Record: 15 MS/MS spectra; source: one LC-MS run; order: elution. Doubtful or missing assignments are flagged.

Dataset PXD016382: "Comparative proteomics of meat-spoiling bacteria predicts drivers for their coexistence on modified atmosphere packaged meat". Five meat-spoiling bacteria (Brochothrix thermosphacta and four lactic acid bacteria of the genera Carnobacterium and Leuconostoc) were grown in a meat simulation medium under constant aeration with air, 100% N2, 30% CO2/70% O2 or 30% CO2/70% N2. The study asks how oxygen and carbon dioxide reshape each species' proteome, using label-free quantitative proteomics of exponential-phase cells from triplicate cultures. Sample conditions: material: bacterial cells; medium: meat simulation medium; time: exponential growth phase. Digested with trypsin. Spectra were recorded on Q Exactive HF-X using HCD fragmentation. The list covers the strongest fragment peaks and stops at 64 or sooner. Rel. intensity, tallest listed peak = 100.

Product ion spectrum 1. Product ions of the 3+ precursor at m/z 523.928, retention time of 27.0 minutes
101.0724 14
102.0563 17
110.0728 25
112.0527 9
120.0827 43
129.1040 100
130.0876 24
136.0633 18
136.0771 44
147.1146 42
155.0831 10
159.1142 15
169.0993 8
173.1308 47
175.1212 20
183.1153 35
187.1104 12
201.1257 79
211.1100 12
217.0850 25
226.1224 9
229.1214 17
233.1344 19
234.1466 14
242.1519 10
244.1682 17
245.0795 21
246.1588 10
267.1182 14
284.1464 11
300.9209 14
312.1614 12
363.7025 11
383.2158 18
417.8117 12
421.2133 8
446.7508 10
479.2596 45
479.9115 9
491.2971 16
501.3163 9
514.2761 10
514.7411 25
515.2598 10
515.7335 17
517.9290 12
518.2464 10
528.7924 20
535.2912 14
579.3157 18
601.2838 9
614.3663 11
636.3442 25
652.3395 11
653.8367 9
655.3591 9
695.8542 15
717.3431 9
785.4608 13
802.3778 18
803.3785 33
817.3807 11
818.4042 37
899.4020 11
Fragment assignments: 147.1146 y1, 234.1466 y2, 655.3591 y6, 363.7025 y7++, 421.2133 y8++, 245.0795 b2, 601.2838 b5, 129.1040 y1-H2O, 130.0876 y1-NH3, 217.0850 a2, 517.9290 precursor-H2O+++, 518.2464 precursor-NH3+++, 101.0724 imm Q, 102.0563 imm E, 110.0728 imm H
Assignment: DEDKLQN[Deamidated]AHNVASK
Certainty: highly likely
Mods: deamidation on N7
Theoretical neutral mass: 1568.7431 Da
Share of listed intensity explained: 27%
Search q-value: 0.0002
Neutral mass: 1568.762 Da
Stretches of unproven order: D1-E2, D3-L5, H9-A12

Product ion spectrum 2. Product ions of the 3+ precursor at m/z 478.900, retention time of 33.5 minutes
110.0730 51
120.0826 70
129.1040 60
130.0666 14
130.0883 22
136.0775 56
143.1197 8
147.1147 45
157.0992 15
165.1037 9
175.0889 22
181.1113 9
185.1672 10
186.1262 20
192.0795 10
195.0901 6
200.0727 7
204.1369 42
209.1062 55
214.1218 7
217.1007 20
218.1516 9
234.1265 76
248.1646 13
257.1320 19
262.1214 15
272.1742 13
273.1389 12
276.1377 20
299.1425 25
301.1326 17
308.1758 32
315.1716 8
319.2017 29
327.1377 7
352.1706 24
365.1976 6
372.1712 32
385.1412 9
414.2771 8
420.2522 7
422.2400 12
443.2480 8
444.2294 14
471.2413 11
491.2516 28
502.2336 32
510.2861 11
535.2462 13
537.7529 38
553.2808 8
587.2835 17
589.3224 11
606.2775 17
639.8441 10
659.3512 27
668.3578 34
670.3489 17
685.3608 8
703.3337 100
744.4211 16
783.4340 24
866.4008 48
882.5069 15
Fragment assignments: 147.1147 y1, 218.1516 y2, 319.2017 y3, 491.2516 y5, 606.2775 y6, 703.3337 y7, 352.1706 y7++, 866.4008 y8, 502.2336 y9++, 537.7529 y10++, 587.2835 y11++, 262.1214 b2, 129.1040 y1-H2O, 130.0883 y1-NH3, 209.1062 y4-NH3++, 234.1265 a2, 273.1389 internal HY-CO, 301.1326 internal HY, 308.1758 internal VAH, 372.1712 internal AHY, 385.1412 internal PN[Deamidated]GD, 471.2413 internal VAHY, 110.0730 imm H, 120.0826 imm F, 136.0775 imm Y
Assignment: NFVAHYPN[Deamidated]GDTAK
Certainty: almost certain
Mods: deamidation on N8
Theoretical neutral mass: 1433.6575 Da
Share of listed intensity explained: 62%
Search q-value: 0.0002
Neutral mass: 1433.678 Da
Stretches of unproven order: N1-F2, G9-D10

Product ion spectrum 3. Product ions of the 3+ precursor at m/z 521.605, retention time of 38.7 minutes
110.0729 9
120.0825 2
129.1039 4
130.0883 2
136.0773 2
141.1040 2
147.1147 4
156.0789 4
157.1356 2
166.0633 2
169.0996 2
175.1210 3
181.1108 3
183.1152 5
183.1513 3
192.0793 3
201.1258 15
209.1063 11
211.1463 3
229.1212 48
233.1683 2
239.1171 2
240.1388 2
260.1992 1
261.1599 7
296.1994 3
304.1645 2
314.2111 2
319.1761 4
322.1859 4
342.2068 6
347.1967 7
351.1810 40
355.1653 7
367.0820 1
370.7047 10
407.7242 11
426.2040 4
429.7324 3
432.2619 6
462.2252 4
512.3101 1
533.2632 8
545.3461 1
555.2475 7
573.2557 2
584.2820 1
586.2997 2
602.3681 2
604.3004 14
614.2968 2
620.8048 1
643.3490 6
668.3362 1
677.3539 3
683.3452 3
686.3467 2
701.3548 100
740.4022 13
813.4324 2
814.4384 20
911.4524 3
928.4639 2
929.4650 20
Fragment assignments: 175.1210 y1, 304.1645 y2, 643.3490 y5, 740.4022 y6, 370.7047 y6++, 620.8048 y10++, 677.3539 y11++, 209.1063 b2, 322.1859 b3, 584.2820 b5, 668.3362 y11-H2O++, 181.1108 a2, 110.0729 imm H, 120.0825 imm F
Assignment: AHLFDTHPPIEER at M+1
Certainty: more likely than not
Neutral mass: 1561.793 Da (M+1 peak)

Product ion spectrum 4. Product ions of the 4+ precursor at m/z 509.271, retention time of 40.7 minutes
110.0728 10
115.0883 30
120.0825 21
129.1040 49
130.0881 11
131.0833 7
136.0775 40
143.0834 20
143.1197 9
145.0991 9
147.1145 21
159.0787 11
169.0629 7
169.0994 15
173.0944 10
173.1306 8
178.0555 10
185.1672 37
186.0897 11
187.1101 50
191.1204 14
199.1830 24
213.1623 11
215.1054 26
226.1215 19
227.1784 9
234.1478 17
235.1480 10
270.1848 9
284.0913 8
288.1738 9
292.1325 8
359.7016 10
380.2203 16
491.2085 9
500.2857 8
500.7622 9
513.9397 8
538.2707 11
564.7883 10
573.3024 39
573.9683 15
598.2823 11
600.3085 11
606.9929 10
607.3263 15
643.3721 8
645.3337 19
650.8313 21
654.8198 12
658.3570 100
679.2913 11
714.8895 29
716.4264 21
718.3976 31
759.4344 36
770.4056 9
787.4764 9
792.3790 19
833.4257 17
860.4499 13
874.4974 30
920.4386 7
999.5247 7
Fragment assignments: 147.1145 y1, 234.1478 y2, 759.4344 y7, 380.2203 y7++, 714.8895 y12++, 860.4499 y14++, 573.9683 y14+++, 606.9929 y15+++, 645.3337 y16+++, 215.1054 b2, 129.1040 y1-H2O, 130.0881 y1-NH3, 770.4056 y13-NH3++, 187.1101 a2, 110.0728 imm H, 120.0825 imm F, 136.0775 imm Y, 607.3263 y15+++ isotope
Assignment: VDVYQHEFQKPESLVSK at M+1
Certainty: highly likely
Mods: none
Theoretical neutral mass: 2032.0266 Da
Share of listed intensity explained: 36%
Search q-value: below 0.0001
Neutral mass: 2033.055 Da (M+1 peak)
Stretches of unproven order: Y4-Q5, H6-K10, P11-V15

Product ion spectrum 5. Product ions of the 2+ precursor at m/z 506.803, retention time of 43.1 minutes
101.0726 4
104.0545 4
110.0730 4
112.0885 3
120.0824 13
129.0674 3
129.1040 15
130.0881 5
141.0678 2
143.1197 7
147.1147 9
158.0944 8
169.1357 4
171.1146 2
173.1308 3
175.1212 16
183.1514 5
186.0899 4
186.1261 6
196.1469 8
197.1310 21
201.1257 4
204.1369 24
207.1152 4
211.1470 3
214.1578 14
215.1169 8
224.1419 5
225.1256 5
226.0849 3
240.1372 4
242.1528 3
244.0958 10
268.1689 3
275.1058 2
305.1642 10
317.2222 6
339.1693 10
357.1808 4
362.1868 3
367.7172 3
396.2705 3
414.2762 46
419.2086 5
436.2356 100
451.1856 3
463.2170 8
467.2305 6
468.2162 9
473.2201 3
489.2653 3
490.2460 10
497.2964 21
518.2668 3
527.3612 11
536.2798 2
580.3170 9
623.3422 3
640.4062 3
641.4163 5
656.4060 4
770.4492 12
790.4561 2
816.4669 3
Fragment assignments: 147.1147 y1, 204.1369 y2, 317.2222 y3, 414.2762 y4, 527.3612 y5, 656.4060 y6, 770.4492 y7, 242.1528 b2, 129.1040 y1-H2O, 130.0881 y1-NH3, 186.1261 y2-H2O, 224.1419 b2-H2O, 225.1256 b2-NH3, 339.1693 b3-NH3, 467.2305 b4-H2O, 468.2162 b4-NH3, 580.3170 b5-H2O, 790.4561 b7-H2O, 101.0726 a1, 214.1578 a2, 497.2964 precursor-H2O++, 268.1689 internal PLG, 357.1808 internal LNE
Assignment: QLNELPLGK at M+1
Certainty: almost certain
Mods: none
Theoretical neutral mass: 1010.5760 Da
Share of listed intensity explained: 42%
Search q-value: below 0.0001
Neutral mass: 1011.591 Da (M+1 peak)
Stretches of unproven order: Q1-L2

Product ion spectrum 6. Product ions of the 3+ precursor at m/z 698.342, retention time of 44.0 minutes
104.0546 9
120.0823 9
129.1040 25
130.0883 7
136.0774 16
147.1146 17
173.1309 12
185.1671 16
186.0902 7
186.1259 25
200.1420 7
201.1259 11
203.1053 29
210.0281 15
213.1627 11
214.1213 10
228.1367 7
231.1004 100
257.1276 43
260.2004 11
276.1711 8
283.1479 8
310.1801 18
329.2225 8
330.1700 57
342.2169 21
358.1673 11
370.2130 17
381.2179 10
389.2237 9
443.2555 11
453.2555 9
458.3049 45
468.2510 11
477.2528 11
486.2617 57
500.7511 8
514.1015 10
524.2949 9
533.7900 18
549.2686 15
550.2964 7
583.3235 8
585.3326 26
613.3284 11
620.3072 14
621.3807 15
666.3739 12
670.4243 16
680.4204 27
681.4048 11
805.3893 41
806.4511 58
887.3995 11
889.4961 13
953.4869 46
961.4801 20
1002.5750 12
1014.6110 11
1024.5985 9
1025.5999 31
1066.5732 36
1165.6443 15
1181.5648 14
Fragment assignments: 276.1711 y2, 549.2686 y5, 620.3072 y6, 805.3893 y8, 961.4801 y10, 201.1259 b2, 887.3995 b9, 173.1309 a2, 104.0546 imm M
Assignment: TVM[Oxidation]QDAGPALMGVGQASGETR at M+1
Certainty: more likely than not
Next best: TVMQDAGPALM[Oxidation]GVGQASGETR at M+1, less likely
Positional isomers that this scan does not fully resolve.
Neutral mass: 2092.004 Da (M+1 peak)

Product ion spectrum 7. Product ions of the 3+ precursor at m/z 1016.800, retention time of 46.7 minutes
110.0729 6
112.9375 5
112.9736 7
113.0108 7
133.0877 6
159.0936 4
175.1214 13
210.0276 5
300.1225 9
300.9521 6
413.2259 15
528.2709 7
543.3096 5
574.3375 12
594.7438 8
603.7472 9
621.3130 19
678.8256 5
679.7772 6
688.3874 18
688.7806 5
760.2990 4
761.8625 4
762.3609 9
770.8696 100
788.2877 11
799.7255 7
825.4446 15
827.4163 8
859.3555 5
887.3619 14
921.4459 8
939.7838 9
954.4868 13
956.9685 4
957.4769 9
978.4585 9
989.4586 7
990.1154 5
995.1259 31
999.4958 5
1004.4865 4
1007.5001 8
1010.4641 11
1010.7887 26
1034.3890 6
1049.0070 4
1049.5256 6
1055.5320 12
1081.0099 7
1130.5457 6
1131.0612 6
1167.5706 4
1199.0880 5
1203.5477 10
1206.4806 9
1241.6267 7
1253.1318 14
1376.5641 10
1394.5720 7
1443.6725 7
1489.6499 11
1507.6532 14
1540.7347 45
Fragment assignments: 175.1214 y1, 574.3375 y6, 688.3874 y7, 825.4446 y8, 413.2259 y8++, 954.4868 y9, 1055.5320 y10, 528.2709 y10++, 1241.6267 y11, 621.3130 y11++, 678.8256 y12++, 1443.6725 y13, 1540.7347 y14, 770.8696 y14++, 827.4163 y15++, 921.4459 y17++, 956.9685 y18++, 1007.5001 y19++, 1081.0099 y20++, 1130.5457 y21++, 1199.0880 y22++, 939.7838 y26+++, 788.2877 b7, 887.3619 b8, 1034.3890 b9, 1206.4806 b11, 603.7472 b11++, 1394.5720 b13, 1507.6532 b14, 761.8625 y14-H2O++, 762.3609 y14-NH3++, 594.7438 b11-H2O++, 1376.5641 b13-H2O, 688.7806 b13-H2O++, 1489.6499 b14-H2O, 760.2990 a7, 995.1259 precursor-CH4SO+++, 1010.4641 precursor-H2O+++, 1010.7887 precursor-NH3+++, 300.1225 internal PSD, 110.0729 imm H, 159.0936 imm W, 957.4769 y18++ isotope
Assignment: DDGSFEHVM[Oxidation]TASTIPSDWTEHNGSAALR at M+1
Certainty: almost certain
Mods: oxidation on M9
Theoretical neutral mass: 3046.3363 Da
Share of listed intensity explained: 81%
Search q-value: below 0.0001
Neutral mass: 3047.378 Da (M+1 peak)
Stretches of unproven order: G3-E6, S12-T13, G23-L27

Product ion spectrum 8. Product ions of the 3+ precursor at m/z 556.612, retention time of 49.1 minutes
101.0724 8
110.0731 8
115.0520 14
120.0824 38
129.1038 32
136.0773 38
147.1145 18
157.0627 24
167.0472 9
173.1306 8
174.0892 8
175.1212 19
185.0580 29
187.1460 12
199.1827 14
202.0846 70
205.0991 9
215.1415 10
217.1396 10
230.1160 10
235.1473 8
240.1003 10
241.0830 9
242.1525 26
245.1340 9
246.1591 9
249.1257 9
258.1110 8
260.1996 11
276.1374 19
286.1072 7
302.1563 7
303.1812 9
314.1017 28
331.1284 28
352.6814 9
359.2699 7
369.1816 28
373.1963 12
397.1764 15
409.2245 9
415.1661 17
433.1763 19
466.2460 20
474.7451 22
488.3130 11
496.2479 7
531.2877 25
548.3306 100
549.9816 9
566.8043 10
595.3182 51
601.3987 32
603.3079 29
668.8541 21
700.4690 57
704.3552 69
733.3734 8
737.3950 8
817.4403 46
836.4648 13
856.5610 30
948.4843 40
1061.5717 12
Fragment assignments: 175.1212 y1, 303.1812 y2, 466.2460 y3, 603.3079 y4, 302.1563 y4++, 704.3552 y5, 352.6814 y5++, 817.4403 y6, 409.2245 y6++, 948.4843 y7, 474.7451 y7++, 1061.5717 y8, 531.2877 y8++, 566.8043 y9++, 595.3182 y10++, 668.8541 y11++, 733.3734 y12++, 202.0846 b2, 331.1284 b3, 185.0580 b2-NH3, 314.1017 b3-NH3, 174.0892 a2, 187.1460 internal IT-CO, 205.0991 internal FG, 215.1415 internal IT, 217.1396 internal LM-CO, 242.1525 internal GAL, 245.1340 internal LM, 276.1374 internal FGA, 373.1963 internal GALM, 101.0724 imm Q, 110.0731 imm H, 120.0824 imm F, 136.0773 imm Y
Assignment: SNEFGALMITHYQR at M+1
Certainty: almost certain
Mods: none
Theoretical neutral mass: 1665.7933 Da
Share of listed intensity explained: 58%
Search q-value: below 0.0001
Neutral mass: 1666.814 Da (M+1 peak)
Stretches of unproven order: S1-N2

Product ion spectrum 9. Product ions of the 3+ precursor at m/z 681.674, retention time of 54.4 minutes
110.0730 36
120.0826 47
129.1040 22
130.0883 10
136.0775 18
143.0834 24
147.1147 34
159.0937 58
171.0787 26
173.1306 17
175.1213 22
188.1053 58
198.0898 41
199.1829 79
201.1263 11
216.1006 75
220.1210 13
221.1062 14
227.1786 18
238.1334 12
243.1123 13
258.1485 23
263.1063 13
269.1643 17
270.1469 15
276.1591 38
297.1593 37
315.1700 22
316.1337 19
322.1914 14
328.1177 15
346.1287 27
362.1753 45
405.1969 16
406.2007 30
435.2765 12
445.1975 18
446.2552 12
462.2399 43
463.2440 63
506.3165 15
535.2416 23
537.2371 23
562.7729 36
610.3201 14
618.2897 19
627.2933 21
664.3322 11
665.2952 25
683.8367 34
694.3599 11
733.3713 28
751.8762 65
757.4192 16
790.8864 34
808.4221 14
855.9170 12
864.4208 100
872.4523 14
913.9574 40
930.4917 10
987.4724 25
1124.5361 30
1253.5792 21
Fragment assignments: 175.1213 y1, 322.1914 y2, 435.2765 y3, 506.3165 y4, 757.4192 y6, 872.4523 y7, 987.4724 y8, 1124.5361 y9, 562.7729 y9++, 1253.5792 y10, 627.2933 y10++, 683.8367 y11++, 733.3713 y12++, 790.8864 y13++, 864.4208 y14++, 913.9574 y15++, 216.1006 b2, 315.1700 b3, 462.2399 b4, 618.2897 y10-H2O++, 198.0898 b2-H2O, 297.1593 b3-H2O, 188.1053 a2, 173.1306 internal TV-CO, 201.1263 internal TV, 263.1063 internal FD, 362.1753 internal VFD, 110.0730 imm H, 120.0826 imm F
Assignment: NTVFDVIEHDDNHALFR at M+1
Certainty: almost certain
Mods: none
Theoretical neutral mass: 2040.9654 Da
Share of listed intensity explained: 52%
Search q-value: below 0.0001
Neutral mass: 2042.000 Da (M+1 peak)
Stretches of unproven order: N1-T2, N12-H13

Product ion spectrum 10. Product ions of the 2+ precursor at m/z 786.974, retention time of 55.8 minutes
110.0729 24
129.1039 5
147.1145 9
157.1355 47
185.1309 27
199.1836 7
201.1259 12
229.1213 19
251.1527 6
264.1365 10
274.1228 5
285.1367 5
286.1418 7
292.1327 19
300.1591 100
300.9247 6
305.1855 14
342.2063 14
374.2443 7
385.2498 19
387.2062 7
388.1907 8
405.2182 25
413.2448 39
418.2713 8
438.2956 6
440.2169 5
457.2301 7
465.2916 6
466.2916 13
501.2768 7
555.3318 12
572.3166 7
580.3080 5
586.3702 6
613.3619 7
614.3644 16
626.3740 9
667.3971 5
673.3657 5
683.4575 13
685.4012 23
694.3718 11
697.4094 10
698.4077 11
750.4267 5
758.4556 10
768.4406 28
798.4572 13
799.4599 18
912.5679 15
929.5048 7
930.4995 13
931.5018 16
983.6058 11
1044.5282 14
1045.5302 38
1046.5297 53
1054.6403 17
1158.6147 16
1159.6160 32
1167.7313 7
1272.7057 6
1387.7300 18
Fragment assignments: 147.1145 y1, 374.2443 y3, 683.4575 y6, 912.5679 y9, 983.6058 y10, 1054.6403 y11, 1167.7313 y12, 292.1327 b2, 405.2182 b3, 129.1039 y1-H2O, 274.1228 b2-H2O, 387.2062 b3-H2O, 388.1907 b3-NH3, 501.2768 b4-NH3, 572.3166 b5-NH3, 264.1365 a2
Assignment: QYLIAAGTAPLVNLK at M+1
Certainty: almost certain
Mods: none
Theoretical neutral mass: 1570.9083 Da
Share of listed intensity explained: 18%
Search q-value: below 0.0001
Neutral mass: 1571.933 Da (M+1 peak)
Stretches of unproven order: Q1-Y2, G7-A9, P10-V12, N13-L14

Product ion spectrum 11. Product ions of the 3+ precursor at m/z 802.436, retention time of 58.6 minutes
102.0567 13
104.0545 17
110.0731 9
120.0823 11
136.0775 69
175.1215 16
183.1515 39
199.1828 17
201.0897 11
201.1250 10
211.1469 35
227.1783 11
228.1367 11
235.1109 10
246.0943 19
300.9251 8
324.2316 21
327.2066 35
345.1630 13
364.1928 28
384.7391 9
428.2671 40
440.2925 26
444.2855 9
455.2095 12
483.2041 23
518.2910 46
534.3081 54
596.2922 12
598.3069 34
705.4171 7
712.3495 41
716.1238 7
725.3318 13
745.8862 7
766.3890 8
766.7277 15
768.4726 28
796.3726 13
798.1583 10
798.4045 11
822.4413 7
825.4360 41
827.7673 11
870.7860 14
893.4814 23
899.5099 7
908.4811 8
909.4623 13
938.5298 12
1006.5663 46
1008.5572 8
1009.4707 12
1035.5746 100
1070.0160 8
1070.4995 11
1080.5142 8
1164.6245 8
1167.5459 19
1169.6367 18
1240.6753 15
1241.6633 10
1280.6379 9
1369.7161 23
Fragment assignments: 175.1215 y1, 598.3069 y4, 712.3495 y5, 825.4360 y6, 938.5298 y7, 1035.5746 y8, 518.2910 y8++, 1164.6245 y9, 227.1783 b2, 822.4413 b7, 893.4814 b8, 1006.5663 b9, 1169.6367 b10, 1240.6753 b11, 1369.7161 b12, 909.4623 y15-NH3++, 199.1828 a2, 183.1515 internal PI-CO, 201.0897 internal AE, 211.1469 internal PI, 228.1367 internal LN, 235.1109 internal YA, 324.2316 internal PIL, 102.0567 imm E, 110.0731 imm H, 136.0775 imm Y
Assignment: ILTELHDALYAEPILNPYYR at M+1
Certainty: almost certain
Mods: none
Theoretical neutral mass: 2403.2474 Da
Share of listed intensity explained: 55%
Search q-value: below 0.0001
Neutral mass: 2404.286 Da (M+1 peak)
Stretches of unproven order: T3-D7, P17-Y19

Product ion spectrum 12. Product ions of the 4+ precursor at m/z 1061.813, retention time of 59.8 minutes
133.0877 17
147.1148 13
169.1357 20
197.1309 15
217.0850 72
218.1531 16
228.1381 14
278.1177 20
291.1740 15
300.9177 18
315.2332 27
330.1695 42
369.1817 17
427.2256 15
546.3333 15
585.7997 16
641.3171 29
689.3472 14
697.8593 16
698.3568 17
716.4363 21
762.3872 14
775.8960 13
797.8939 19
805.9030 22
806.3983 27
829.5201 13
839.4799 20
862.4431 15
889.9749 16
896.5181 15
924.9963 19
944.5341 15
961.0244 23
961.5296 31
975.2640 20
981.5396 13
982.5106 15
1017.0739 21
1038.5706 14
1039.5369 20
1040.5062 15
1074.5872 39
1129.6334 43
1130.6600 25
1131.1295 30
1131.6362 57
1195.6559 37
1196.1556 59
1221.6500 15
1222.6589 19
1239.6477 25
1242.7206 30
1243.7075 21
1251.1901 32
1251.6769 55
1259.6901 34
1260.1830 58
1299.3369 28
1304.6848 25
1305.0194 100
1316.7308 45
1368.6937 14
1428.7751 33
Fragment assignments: 147.1148 y1, 218.1531 y2, 546.3333 y5, 716.4363 y7, 829.5201 y8, 1129.6334 y11, 1242.7206 y12, 839.4799 y16++, 1017.0739 y19++, 1074.5872 y20++, 1131.1295 y21++, 1195.6559 y22++, 1259.6901 y23++, 1304.6848 y36+++, 217.0850 b2, 330.1695 b3, 427.2256 b4, 1368.6937 b13, 805.9030 b15++, 862.4431 b16++, 1428.7751 y26-NH3++, 369.1817 internal PVGD, 806.3983 b15++ isotope, 1131.6362 y21++ isotope, 1196.1556 y22++ isotope, 1260.1830 y23++ isotope, 1305.0194 y36+++ isotope
Assignment: TDIPVGDLKDNEANQLQELDNQLAQHVIGQDIAVQTVAK at M+3
Certainty: more likely than not
Next best: TDIPVGDLKDNEANQLQ[Deamidated]ELDNQLAQHVIGQDIAVQTVAK at M+2, less likely
The 1 Da shift has two readings: isotope or deamidation.
Neutral mass: 4243.223 Da (M+3 peak)

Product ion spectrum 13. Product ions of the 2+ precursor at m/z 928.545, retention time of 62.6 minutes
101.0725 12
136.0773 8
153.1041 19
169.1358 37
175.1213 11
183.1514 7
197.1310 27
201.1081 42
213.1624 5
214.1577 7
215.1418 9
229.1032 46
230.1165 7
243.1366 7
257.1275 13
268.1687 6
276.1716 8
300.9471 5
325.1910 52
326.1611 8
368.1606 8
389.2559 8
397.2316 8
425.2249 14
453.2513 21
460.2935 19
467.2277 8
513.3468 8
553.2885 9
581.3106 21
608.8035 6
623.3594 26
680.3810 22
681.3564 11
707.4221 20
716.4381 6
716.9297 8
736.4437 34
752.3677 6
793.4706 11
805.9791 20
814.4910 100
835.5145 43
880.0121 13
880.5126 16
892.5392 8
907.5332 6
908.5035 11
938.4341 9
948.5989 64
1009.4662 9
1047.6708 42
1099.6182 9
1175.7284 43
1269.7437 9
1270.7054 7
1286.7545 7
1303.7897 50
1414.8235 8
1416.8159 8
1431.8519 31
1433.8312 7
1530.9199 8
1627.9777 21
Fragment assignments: 175.1213 y1, 276.1716 y2, 389.2559 y3, 460.2935 y4, 623.3594 y5, 736.4437 y6, 835.5145 y7, 948.5989 y8, 1047.6708 y9, 1175.7284 y10, 1303.7897 y11, 1431.8519 y12, 1530.9199 y13, 1627.9777 y14, 814.4910 y14++, 880.0121 y15++, 229.1032 b2, 326.1611 b3, 425.2249 b4, 553.2885 b5, 1286.7545 y11-NH3, 1414.8235 y12-NH3, 707.4221 y12-H2O++, 805.9791 y14-NH3++, 201.1081 a2, 397.2316 a4, 169.1358 internal PV-CO, 197.1310 internal PV, 213.1624 internal VI, 215.1418 internal LT, 257.1275 internal QQ, 325.1910 internal PVQ, 453.2513 internal PVQQ, 581.3106 internal PVQQQ, 680.3810 internal PVQQQV, 101.0725 imm Q, 136.0773 imm Y, 880.5126 y15++ isotope
Assignment: PMPVQQQVIVLYALTR
Certainty: highly likely
Mods: none
Theoretical neutral mass: 1855.0390 Da
Share of listed intensity explained: 82%
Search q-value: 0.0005
Neutral mass: 1855.075 Da
Stretches of unproven order: none

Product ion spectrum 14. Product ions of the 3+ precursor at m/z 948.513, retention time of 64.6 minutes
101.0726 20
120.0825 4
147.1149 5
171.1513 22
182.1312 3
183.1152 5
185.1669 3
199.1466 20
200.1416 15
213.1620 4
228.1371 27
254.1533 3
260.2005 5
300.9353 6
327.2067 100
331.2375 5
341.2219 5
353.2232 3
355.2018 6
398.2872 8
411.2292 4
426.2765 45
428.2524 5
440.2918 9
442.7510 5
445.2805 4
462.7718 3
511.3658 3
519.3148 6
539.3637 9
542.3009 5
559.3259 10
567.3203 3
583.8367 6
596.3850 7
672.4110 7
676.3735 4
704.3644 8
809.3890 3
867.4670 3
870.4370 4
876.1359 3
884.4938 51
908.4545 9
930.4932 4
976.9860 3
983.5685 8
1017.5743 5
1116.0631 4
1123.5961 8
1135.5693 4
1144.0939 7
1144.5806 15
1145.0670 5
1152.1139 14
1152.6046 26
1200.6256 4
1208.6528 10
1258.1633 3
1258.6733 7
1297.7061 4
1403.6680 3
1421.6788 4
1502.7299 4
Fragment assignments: 147.1149 y1, 260.2005 y2, 331.2375 y3, 445.2805 y4, 559.3259 y5, 672.4110 y6, 884.4938 y8, 442.7510 y8++, 983.5685 y9, 976.9860 y18++, 199.1466 b2, 327.2067 b3, 426.2765 b4, 539.3637 b5, 596.3850 b6, 428.2524 y4-NH3, 542.3009 y5-NH3, 867.4670 y8-NH3, 1502.7299 y14-H2O, 1116.0631 y21-NH3++, 1144.0939 y22-H2O++, 1144.5806 y22-NH3++, 1200.6256 y23-H2O++, 171.1513 a2, 511.3658 a5, 185.1669 internal VI-CO, 200.1416 internal VQ-CO, 213.1620 internal VI, 228.1371 internal VQ, 254.1533 internal GPV, 341.2219 internal QVI, 353.2232 internal GPVV, 411.2292 internal PVVD, 440.2918 internal VQVI, 101.0726 imm Q, 120.0825 imm F
Assignment: VVQVIGPVVDVAFEAGQQVPDINNALK plus an aluminium ion in place of three protons (+23.958 Da), site not determined
Certainty: highly likely
Neutral mass: 2842.517 Da

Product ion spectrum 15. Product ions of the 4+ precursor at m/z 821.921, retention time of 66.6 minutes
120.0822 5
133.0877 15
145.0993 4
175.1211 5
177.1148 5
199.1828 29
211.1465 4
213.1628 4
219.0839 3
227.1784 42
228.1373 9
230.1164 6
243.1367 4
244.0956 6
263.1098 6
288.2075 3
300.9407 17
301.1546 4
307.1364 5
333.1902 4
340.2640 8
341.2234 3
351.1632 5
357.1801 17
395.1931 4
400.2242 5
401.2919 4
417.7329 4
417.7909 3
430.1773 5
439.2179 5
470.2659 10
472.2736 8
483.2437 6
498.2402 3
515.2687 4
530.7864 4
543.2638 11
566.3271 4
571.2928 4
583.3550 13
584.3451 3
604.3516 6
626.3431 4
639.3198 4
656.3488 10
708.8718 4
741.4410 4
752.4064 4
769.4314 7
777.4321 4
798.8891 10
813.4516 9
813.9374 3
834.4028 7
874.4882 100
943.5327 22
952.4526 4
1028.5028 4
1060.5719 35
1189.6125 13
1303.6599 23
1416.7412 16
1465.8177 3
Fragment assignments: no assignments
Assignment: not identified
Neutral mass: 3283.655 Da